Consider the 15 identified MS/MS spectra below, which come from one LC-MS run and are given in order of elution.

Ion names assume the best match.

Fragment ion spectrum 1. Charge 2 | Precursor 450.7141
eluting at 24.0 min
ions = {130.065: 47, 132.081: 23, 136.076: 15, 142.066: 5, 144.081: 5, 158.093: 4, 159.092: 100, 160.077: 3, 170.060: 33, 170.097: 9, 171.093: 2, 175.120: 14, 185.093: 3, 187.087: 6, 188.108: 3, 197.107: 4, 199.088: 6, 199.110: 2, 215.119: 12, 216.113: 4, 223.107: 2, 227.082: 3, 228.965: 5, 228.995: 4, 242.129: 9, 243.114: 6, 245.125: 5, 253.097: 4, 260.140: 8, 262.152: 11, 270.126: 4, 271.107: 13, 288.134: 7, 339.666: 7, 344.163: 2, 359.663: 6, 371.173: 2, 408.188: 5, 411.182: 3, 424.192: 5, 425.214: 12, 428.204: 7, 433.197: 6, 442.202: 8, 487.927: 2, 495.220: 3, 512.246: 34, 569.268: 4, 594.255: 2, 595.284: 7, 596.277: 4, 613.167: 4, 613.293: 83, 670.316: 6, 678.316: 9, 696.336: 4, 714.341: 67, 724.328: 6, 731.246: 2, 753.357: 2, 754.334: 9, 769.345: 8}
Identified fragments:
| m/z | ion |
|---|---|
| 136.076 | immonium Y |
| 158.093 | y1-NH3 |
| 159.092 | immonium W |
| 175.120 | y1 |
| 245.125 | y2-NH3 |
| 260.140 | a2 |
| 262.152 | y2 |
| 270.126 | b2-H2O |
| 288.134 | b2 |
| 371.173 | b3-H2O |
| 408.188 | y3-NH3 |
| 425.214 | y3 |
| 442.202 | p-NH3 2+ |
| 495.220 | y4-NH3 |
| 512.246 | y4 |
| 595.284 | y5-H2O |
| 613.293 | y5 |
| 696.336 | y6-H2O |
| 714.341 | y6 |
Proposed peptides: {"WTTSYSR": "almost certain"}
Elemental formula: C40H57N11O13

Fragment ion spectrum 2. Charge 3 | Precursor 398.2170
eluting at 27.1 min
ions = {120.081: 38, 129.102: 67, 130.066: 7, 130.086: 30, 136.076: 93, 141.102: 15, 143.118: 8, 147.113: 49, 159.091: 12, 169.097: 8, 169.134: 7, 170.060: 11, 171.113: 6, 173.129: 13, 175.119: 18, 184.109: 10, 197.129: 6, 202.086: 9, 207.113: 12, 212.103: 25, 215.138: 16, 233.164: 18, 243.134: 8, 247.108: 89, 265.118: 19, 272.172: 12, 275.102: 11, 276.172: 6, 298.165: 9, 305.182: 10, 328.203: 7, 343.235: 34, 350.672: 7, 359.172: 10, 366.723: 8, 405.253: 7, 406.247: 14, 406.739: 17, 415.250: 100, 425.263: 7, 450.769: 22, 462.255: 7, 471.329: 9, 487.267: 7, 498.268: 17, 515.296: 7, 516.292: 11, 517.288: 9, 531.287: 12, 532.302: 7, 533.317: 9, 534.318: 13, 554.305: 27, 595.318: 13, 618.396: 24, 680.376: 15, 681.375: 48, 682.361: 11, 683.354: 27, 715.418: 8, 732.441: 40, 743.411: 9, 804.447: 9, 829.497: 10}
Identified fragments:
| m/z | ion |
|---|---|
| 120.081 | immonium F |
| 129.102 | y1-H2O |
| 130.086 | y1-NH3 |
| 136.076 | immonium Y |
| 141.102 | internal AP-CO |
| 147.113 | y1 |
| 169.097 | internal AP |
| 169.134 | internal PV-CO |
| 184.109 | internal PN-CO |
| 197.129 | internal PV |
| 212.103 | internal PN |
| 265.118 | a2 |
| 275.102 | b2-H2O |
| 276.172 | internal FK |
| 343.235 | y3 |
| 359.172 | internal PNF |
| 366.723 | y6 2+ |
| 406.739 | y7-NH3 2+ |
| 415.250 | y7 2+ |
| 450.769 | y8 2+ |
| 471.329 | y4 |
| 487.267 | internal PNFK |
| 532.302 | y9 2+ |
| 618.396 | y5 |
| 715.418 | y6-NH3 |
| 732.441 | y6 |
| 829.497 | y7 |
Proposed peptides: {"EYAPNFKPVK": "almost certain"}
Elemental formula: C57H85N13O15

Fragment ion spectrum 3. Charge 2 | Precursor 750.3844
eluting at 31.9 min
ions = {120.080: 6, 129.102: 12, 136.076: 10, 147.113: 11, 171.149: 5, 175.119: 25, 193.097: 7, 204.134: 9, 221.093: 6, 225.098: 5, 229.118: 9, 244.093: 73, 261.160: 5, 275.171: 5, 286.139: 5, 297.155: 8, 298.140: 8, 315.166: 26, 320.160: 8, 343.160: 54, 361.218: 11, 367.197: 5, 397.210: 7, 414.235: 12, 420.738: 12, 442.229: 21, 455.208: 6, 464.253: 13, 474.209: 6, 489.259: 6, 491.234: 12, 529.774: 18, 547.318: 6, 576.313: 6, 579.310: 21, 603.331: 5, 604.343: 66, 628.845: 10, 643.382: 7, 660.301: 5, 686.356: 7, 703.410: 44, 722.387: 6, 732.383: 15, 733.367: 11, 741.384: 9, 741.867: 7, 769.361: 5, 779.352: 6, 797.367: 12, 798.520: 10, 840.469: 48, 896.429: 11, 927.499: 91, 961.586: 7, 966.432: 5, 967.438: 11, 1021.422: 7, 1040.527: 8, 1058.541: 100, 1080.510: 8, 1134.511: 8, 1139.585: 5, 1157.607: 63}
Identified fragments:
| m/z | ion |
|---|---|
| 175.119 | y1 |
| 225.098 | internal SH |
| 229.118 | internal EV |
| 244.093 | b3 |
| 286.139 | internal GEV |
| 315.166 | a4 |
| 343.160 | b4 |
| 361.218 | y3 |
| 414.235 | a5 |
| 420.738 | y8 2+ |
| 442.229 | b5 |
| 455.208 | internal VMSH |
| 464.253 | y9 2+ |
| 529.774 | y10 2+ |
| 547.318 | y5 |
| 579.310 | y11 2+ |
| 604.343 | y6 |
| 628.845 | y12 2+ |
| 660.301 | b7 |
| 703.410 | y7 |
| 741.384 | p-H2O 2+ |
| 741.867 | p-NH3 2+ |
| 769.361 | a8 |
| 779.352 | b8-H2O |
| 797.367 | b8 |
| 840.469 | y8 |
| 896.429 | b9 |
| 927.499 | y9 |
| 1040.527 | y10-H2O |
| 1058.541 | y10 |
| 1157.607 | y11 |
Proposed peptides: {"GGEVVMSHVGSVSVR": "almost certain"}
Elemental formula: C62H106N20O21S

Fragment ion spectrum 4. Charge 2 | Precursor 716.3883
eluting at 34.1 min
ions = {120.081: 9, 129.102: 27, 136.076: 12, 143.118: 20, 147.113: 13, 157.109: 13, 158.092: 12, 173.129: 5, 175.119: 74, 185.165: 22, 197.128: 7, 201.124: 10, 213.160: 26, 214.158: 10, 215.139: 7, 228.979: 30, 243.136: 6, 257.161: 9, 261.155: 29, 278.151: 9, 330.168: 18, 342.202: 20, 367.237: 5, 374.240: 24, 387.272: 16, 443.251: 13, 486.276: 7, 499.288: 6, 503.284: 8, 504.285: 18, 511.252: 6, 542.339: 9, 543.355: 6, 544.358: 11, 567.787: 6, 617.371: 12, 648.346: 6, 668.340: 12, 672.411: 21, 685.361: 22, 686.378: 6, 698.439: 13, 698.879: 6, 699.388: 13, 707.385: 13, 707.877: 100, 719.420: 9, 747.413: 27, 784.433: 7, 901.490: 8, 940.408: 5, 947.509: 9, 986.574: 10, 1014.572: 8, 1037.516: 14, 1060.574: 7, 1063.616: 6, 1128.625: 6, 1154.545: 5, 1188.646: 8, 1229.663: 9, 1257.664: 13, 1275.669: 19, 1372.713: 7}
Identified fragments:
| m/z | ion |
|---|---|
| 136.076 | immonium Y |
| 157.109 | y1-H2O |
| 158.092 | y1-NH3 |
| 175.119 | y1 |
| 504.285 | internal QLYV |
| 511.252 | internal PGINE |
| 648.346 | b5 |
| 668.340 | y6-NH3 |
| 685.361 | y6 |
| 707.385 | p-H2O 2+ |
| 707.877 | p-NH3 2+ |
| 719.420 | a6 |
| 747.413 | b6 |
| 784.433 | y7 |
| 901.490 | b8 |
| 986.574 | a9 |
| 1014.572 | b9 |
| 1060.574 | y9 |
| 1128.625 | b10 |
| 1188.646 | y10 |
| 1229.663 | a11 |
| 1257.664 | b11 |
| 1275.669 | y11 |
Proposed peptides: {"RSQLYVPGINER": "almost certain"}
Elemental formula: C62H102N20O19

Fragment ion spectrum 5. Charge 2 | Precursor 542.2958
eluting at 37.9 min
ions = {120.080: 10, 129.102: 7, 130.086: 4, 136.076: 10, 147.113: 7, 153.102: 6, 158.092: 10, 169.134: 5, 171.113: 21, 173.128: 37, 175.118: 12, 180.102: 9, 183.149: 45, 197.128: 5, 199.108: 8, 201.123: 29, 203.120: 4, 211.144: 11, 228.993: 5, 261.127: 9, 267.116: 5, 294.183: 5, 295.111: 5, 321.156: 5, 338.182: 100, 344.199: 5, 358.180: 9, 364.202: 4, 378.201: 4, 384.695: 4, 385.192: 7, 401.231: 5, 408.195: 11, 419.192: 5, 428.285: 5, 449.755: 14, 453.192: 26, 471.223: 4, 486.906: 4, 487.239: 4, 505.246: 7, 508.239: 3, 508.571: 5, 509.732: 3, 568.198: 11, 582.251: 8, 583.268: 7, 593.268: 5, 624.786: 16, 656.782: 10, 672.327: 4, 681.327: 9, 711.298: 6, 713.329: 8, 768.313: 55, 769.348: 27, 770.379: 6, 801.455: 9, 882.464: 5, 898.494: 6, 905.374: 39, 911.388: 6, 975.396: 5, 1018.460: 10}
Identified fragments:
| m/z | ion |
|---|---|
| 120.080 | immonium F |
| 129.102 | y1-H2O |
| 130.086 | y1-NH3 |
| 147.113 | y1 |
| 158.092 | a2 |
| 201.123 | y2-NH3 |
| 401.231 | y7 2+ |
| 428.285 | y4 |
| 449.755 | y8 2+ |
| 801.455 | y7 |
| 898.494 | y8 |
Proposed peptides: {"NAPPFEPLAK": "highly likely"}
Elemental formula: C51H78N12O14

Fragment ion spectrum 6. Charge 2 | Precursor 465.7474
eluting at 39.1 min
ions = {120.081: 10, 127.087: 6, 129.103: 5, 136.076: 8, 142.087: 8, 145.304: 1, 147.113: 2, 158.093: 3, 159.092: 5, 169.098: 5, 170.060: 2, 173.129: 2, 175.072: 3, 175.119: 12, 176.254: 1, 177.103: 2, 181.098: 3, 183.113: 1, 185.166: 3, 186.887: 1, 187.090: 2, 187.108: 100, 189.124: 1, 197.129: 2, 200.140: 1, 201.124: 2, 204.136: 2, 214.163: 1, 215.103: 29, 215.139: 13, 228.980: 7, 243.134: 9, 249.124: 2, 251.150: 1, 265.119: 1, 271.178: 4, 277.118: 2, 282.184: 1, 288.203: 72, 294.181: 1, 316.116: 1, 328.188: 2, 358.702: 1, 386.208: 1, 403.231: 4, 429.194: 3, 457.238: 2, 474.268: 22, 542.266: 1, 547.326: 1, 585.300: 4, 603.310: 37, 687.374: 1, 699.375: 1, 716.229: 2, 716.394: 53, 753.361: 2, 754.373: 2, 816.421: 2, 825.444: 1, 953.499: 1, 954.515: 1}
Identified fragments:
| m/z | ion |
|---|---|
| 158.093 | y1-NH3 |
| 175.119 | y1 |
| 187.108 | a2 |
| 215.103 | b2 |
| 215.139 | internal LE-CO |
| 243.134 | internal LE |
| 271.178 | y2-NH3 |
| 288.203 | y2 |
| 316.116 | internal EAD |
| 328.188 | b3 |
| 358.702 | y6 2+ |
| 386.208 | y3-NH3 |
| 403.231 | y3 |
| 474.268 | y4 |
| 585.300 | y5-H2O |
| 603.310 | y5 |
| 699.375 | y6-NH3 |
| 716.394 | y6 |
Proposed peptides: {"DVLEADIR": "almost certain"}
Elemental formula: C39H67N11O15

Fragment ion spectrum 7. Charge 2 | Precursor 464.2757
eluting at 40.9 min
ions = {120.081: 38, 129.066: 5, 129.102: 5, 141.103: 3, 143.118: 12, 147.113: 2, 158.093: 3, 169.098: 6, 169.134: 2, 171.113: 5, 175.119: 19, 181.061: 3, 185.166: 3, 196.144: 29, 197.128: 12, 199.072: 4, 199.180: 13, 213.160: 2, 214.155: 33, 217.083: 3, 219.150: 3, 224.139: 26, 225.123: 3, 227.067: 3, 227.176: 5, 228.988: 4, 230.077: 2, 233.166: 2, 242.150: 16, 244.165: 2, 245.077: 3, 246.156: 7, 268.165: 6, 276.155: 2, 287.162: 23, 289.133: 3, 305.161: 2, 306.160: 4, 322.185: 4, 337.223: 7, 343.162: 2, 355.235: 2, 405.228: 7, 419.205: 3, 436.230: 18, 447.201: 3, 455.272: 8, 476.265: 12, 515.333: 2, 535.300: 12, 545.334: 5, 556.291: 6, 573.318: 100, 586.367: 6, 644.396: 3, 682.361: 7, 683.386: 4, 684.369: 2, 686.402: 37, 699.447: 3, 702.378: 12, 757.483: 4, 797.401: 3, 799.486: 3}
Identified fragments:
| m/z | ion |
|---|---|
| 141.103 | internal PA-CO |
| 143.118 | internal AV-CO |
| 158.093 | y1-NH3 |
| 169.098 | internal PA |
| 171.113 | internal AV |
| 175.119 | y1 |
| 199.180 | internal II-CO |
| 214.155 | a2 |
| 224.139 | b2-H2O |
| 225.123 | b2-NH3 |
| 227.176 | internal II |
| 242.150 | b2 |
| 268.165 | internal PAV |
| 287.162 | y5 2+ |
| 289.133 | y2-NH3 |
| 306.160 | y2 |
| 337.223 | b3-H2O |
| 355.235 | b3 |
| 405.228 | y3 |
| 455.272 | p-H2O 2+ |
| 476.265 | y4 |
| 556.291 | y5-NH3 |
| 573.318 | y5 |
| 686.402 | y6 |
| 799.486 | y7 |
Proposed peptides: {"QIIPAVMR": "almost certain"}
Elemental formula: C41H74N12O10S

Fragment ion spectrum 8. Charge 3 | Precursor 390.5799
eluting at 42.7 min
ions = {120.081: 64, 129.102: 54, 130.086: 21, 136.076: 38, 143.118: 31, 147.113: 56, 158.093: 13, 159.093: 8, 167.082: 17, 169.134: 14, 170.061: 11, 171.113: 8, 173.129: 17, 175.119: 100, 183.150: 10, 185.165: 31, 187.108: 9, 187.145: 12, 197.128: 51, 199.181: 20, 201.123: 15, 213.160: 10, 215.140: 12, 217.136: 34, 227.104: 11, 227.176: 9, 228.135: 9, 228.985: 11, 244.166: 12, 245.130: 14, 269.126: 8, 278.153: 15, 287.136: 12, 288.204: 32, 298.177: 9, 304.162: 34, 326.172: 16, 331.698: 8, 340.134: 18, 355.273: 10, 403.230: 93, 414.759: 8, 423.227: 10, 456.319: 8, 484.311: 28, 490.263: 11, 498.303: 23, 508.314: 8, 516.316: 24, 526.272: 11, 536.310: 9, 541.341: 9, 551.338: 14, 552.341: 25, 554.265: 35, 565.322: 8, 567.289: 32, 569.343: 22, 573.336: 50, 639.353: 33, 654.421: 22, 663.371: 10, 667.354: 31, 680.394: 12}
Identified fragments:
| m/z | ion |
|---|---|
| 158.093 | y1-NH3 |
| 169.134 | b3-H2O 2+ |
| 175.119 | y1 |
| 287.136 | y2-NH3 |
| 304.162 | y2 |
| 355.273 | b3 |
| 403.230 | y3 |
| 456.319 | a4 |
| 484.311 | b4 |
| 498.303 | b9 2+ |
| 516.316 | y4 |
| 573.336 | y5 |
| 654.421 | b6 |
Proposed peptides: {"KLIELGLVER": "almost certain"}
Elemental formula: C53H96N14O15

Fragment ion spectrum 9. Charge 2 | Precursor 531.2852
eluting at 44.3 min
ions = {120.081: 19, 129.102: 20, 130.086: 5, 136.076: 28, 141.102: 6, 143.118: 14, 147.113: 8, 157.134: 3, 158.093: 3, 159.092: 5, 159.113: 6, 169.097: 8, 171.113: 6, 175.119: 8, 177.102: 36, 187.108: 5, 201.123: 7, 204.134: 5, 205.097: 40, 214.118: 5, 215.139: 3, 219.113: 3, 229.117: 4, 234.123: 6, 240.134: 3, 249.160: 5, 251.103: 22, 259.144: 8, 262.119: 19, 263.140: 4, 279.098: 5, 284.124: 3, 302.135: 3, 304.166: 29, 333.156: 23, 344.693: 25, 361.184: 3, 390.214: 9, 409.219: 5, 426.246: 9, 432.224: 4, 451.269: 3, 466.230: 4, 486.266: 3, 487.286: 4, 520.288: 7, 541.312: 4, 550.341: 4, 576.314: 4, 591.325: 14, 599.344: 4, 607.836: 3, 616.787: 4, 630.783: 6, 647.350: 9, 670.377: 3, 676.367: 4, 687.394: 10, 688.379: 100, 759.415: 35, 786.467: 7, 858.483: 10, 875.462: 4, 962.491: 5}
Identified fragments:
| m/z | ion |
|---|---|
| 129.102 | y1-H2O |
| 130.086 | y1-NH3 |
| 147.113 | y1 |
| 159.092 | immonium W |
| 159.113 | a2 |
| 169.097 | b2-H2O |
| 187.108 | b2 |
| 204.134 | y2 |
| 284.124 | b3-H2O |
| 302.135 | b3 |
| 390.214 | y3 |
| 576.314 | y5 |
| 647.350 | y6 |
| 875.462 | y8 |
| 962.491 | y9 |
Proposed peptides: {"VSDIASVWGK": "highly likely"}
Elemental formula: C48H76N12O15

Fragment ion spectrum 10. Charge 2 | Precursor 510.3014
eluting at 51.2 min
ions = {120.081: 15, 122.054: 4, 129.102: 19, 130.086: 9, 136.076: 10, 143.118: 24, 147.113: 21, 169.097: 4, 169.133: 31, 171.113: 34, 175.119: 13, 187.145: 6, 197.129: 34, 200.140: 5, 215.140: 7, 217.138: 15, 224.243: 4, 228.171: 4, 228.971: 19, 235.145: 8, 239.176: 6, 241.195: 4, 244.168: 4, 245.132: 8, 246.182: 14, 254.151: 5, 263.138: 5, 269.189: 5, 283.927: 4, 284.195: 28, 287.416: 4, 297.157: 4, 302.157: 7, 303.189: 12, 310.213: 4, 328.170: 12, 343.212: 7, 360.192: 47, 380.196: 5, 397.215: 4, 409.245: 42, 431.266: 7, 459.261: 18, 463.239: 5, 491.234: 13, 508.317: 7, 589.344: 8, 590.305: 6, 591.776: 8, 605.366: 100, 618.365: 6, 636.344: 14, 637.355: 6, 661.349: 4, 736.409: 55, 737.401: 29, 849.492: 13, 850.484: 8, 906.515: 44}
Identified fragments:
| m/z | ion |
|---|---|
| 129.102 | y1-H2O |
| 130.086 | y1-NH3 |
| 136.076 | immonium Y |
| 143.118 | a2 |
| 147.113 | y1 |
| 169.133 | internal PV-CO |
| 171.113 | b2 |
| 197.129 | internal PV |
| 217.138 | internal IM-CO |
| 228.171 | y2-H2O |
| 235.145 | internal VY-CO |
| 245.132 | internal IM |
| 246.182 | y2 |
| 263.138 | internal VY |
| 284.195 | b3 |
| 303.189 | y5 2+ |
| 328.170 | internal MPV |
| 360.192 | y6-NH3 2+ |
| 409.245 | y3 |
| 459.261 | internal PVYV |
| 491.234 | internal MPVY |
| 508.317 | y4 |
| 605.366 | y5 |
| 736.409 | y6 |
| 849.492 | y7 |
| 906.515 | y8 |
Proposed peptides: {"LGIMPVYVK": "almost certain"}
Elemental formula: C49H82N10O11S

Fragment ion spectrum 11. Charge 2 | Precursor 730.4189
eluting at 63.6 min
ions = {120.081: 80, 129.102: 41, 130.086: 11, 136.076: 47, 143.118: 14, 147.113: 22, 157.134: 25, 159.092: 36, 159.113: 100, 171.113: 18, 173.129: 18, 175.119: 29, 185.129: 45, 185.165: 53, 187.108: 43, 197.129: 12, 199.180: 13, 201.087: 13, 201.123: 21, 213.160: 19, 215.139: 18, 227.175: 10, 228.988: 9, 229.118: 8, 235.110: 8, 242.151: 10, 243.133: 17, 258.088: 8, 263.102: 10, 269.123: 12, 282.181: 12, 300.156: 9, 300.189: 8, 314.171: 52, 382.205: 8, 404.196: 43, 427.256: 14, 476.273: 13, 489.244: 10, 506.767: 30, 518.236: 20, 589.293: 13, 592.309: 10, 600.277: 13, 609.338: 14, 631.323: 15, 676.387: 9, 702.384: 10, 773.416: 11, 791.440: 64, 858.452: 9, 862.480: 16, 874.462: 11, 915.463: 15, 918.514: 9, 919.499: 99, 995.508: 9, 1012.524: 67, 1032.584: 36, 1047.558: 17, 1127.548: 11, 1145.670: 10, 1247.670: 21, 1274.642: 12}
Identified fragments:
| m/z | ion |
|---|---|
| 129.102 | y1-H2O |
| 130.086 | y1-NH3 |
| 147.113 | y1 |
| 185.165 | a2 |
| 213.160 | b2 |
| 282.181 | b3-H2O |
| 300.189 | b3 |
| 476.273 | y4 |
| 676.387 | y6 |
| 918.514 | y8 |
| 1047.558 | y9 |
| 1247.670 | y11 |
Proposed peptides: {"VISIEEITVTVEK": "highly likely"}
Elemental formula: C65H114N14O23
Likely also present: IGEILGLHEDQLTALSTPER, charge 3, m/z 731.39; its peaks: b2 171.113, y1 175.119, b3 300.156, y5 589.293, y7 773.416, y8 874.462

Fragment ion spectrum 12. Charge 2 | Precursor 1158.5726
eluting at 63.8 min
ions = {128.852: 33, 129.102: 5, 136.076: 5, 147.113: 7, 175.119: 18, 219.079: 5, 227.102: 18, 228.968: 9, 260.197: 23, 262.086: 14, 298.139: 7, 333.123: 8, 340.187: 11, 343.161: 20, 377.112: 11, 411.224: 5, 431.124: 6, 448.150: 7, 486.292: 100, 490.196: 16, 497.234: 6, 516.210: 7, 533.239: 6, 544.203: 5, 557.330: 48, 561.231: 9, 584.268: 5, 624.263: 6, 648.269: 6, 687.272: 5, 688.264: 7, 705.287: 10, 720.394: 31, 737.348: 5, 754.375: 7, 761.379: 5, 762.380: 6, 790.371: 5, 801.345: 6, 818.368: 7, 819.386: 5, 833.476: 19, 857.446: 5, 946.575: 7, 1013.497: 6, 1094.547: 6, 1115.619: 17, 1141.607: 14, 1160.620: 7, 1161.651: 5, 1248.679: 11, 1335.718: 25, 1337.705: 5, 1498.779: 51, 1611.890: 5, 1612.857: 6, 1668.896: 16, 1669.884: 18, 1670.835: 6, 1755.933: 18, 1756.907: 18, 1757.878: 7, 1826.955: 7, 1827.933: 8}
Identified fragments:
| m/z | ion |
|---|---|
| 129.102 | y1-H2O |
| 136.076 | immonium Y |
| 147.113 | y1 |
| 219.079 | internal M(+15.99)A |
| 227.102 | internal PE |
| 260.197 | y2 |
| 262.086 | internal NM(+15.99) |
| 298.139 | internal APE |
| 333.123 | internal NM(+15.99)A |
| 340.187 | internal PEI |
| 343.161 | b3 |
| 377.112 | internal DNM(+15.99) |
| 411.224 | internal APEI |
| 448.150 | internal DNM(+15.99)A |
| 486.292 | y4 |
| 490.196 | b4 |
| 497.234 | b5-CH4SO |
| 533.239 | a5 |
| 544.203 | b5-NH3 |
| 557.330 | y5 |
| 561.231 | b5 |
| 584.268 | b6-CH4SO |
| 648.269 | b6 |
| 687.272 | b7-H2O |
| 688.264 | b7-NH3 |
| 705.287 | b7 |
| 720.394 | y6 |
| 754.375 | b8-CH4SO |
| 790.371 | a8 |
| 801.345 | b8-NH3 |
| 818.368 | b8 |
| 833.476 | y7 |
| 1161.651 | y10 |
| 1248.679 | y11 |
| 1335.718 | y12 |
| 1498.779 | y13 |
| 1668.896 | y15 |
| 1755.933 | y16 |
| 1826.955 | y17 |
Proposed peptides: {"LDNM(+15.99)ASGIYSSNTLLYAPEIK": "almost certain"}
Elemental formula: C102H162N24O35S

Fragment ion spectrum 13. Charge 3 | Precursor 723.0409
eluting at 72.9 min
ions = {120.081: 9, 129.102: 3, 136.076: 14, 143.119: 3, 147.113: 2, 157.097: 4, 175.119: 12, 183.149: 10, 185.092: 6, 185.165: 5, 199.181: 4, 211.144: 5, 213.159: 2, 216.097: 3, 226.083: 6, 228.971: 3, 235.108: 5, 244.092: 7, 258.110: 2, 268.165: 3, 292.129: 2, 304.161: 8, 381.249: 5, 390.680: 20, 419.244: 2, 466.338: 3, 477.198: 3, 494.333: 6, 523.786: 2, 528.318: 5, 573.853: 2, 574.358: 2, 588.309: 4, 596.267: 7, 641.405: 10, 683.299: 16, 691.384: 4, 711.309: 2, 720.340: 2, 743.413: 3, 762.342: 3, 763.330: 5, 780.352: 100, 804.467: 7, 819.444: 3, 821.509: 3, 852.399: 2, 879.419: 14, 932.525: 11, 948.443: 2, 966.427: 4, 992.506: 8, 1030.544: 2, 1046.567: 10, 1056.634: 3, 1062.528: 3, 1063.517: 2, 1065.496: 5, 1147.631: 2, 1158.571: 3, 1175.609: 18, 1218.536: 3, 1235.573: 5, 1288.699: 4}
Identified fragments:
| m/z | ion |
|---|---|
| 120.081 | immonium F |
| 136.076 | immonium Y |
| 157.097 | internal PS-CO |
| 175.119 | y1 |
| 183.149 | a2 |
| 185.092 | internal PS |
| 185.165 | internal LV-CO |
| 211.144 | b2 |
| 213.159 | internal LV |
| 216.097 | internal NE-CO |
| 226.083 | internal NE-H2O |
| 244.092 | internal NE |
| 268.165 | internal PIG |
| 292.129 | internal YQ |
| 304.161 | y2 |
| 381.249 | b4 |
| 390.680 | y6 2+ |
| 466.338 | a5 |
| 477.198 | internal PSYE |
| 494.333 | b5 |
| 528.318 | internal PIGLF |
| 596.267 | y4 |
| 641.405 | b6 |
| 683.299 | y5 |
| 691.384 | internal PIGLFY |
| 762.342 | y6-H2O |
| 763.330 | y6-NH3 |
| 780.352 | y6 |
| 804.467 | b7 |
| 879.419 | y7 |
| 932.525 | b8 |
| 992.506 | y8 |
| 1046.567 | b9 |
| 1175.609 | b10 |
| 1288.699 | b11 |
Proposed peptides: {"IPIGLFYQNELVPSYEER": "almost certain"}
Elemental formula: C101H151N23O30

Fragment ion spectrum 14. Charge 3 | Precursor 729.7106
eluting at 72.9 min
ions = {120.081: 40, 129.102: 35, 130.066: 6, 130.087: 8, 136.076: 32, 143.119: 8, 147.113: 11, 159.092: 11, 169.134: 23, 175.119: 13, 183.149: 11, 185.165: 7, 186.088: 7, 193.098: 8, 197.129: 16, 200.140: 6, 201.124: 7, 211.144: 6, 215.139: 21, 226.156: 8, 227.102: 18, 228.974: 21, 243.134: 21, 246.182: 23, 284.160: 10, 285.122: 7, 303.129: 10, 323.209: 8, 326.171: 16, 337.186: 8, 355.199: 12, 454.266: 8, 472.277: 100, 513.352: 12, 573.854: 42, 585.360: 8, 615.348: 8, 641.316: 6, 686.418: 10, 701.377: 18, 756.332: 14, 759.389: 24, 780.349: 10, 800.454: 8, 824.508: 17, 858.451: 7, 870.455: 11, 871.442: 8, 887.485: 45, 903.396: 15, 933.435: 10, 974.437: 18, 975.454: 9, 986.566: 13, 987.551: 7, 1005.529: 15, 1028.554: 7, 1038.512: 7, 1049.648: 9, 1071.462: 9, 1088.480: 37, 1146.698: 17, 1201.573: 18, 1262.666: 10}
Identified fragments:
| m/z | ion |
|---|---|
| 120.081 | immonium F |
| 129.102 | y1-H2O |
| 130.087 | y1-NH3 |
| 136.076 | immonium Y |
| 147.113 | y1 |
| 159.092 | immonium W |
| 183.149 | internal IP-CO |
| 186.088 | internal AN |
| 197.129 | internal TI-H2O |
| 211.144 | internal IP |
| 215.139 | internal TI |
| 227.102 | internal PE |
| 246.182 | y2 |
| 285.122 | internal SNT-H2O |
| 303.129 | internal SNT |
| 326.171 | internal PEV |
| 454.266 | y4-H2O |
| 472.277 | y4 |
| 585.360 | y5 |
| 641.316 | b4 |
| 686.418 | y6 |
| 756.332 | b5 |
| 800.454 | y7 |
| 870.455 | y8-NH3 |
| 887.485 | y8 |
| 903.396 | b6 |
| 974.437 | b7 |
| 986.566 | y9 |
| 1071.462 | b8-NH3 |
| 1088.480 | b8 |
| 1201.573 | b9 |
Proposed peptides: {"KYWYDFANLVSNTIPEVK": "almost certain"}
Elemental formula: C104H151N23O29

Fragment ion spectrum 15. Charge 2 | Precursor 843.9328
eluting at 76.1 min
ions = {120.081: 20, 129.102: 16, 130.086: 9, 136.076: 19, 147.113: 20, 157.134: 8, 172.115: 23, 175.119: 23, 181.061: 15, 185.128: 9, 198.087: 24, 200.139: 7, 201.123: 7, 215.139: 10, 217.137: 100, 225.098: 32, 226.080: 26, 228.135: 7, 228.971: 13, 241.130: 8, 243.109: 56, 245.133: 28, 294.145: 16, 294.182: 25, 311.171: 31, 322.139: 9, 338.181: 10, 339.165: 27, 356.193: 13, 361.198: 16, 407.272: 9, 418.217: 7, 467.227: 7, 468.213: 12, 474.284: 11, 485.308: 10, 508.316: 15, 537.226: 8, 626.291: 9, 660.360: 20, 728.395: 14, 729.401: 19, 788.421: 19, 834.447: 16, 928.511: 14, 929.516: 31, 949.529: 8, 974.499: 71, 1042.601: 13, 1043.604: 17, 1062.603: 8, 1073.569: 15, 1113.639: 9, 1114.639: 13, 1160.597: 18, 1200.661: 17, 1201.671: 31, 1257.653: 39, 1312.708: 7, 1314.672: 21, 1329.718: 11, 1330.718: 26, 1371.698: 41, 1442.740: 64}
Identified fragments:
| m/z | ion |
|---|---|
| 175.119 | y1 |
| 217.137 | a2 |
| 245.133 | b2 |
| 361.198 | y2 |
| 474.284 | y3 |
| 660.360 | y4 |
| 788.421 | y5 |
| 974.499 | y6 |
| 1073.569 | y7 |
| 1160.597 | y8 |
| 1257.653 | y9 |
| 1314.672 | y10 |
| 1371.698 | y11 |
| 1442.740 | y12 |
Proposed peptides: {"MIAGGPSVWQWLWR": "almost certain"}
Elemental formula: C81H115N21O17S

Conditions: Sample details: organism: Metallosphaera javensis; material: whole cells; treatment: none (host monoculture). The protein sample was treated with trypsin for digestion. Spectra were recorded on Orbitrap Exploris 480 using HCD fragmentation.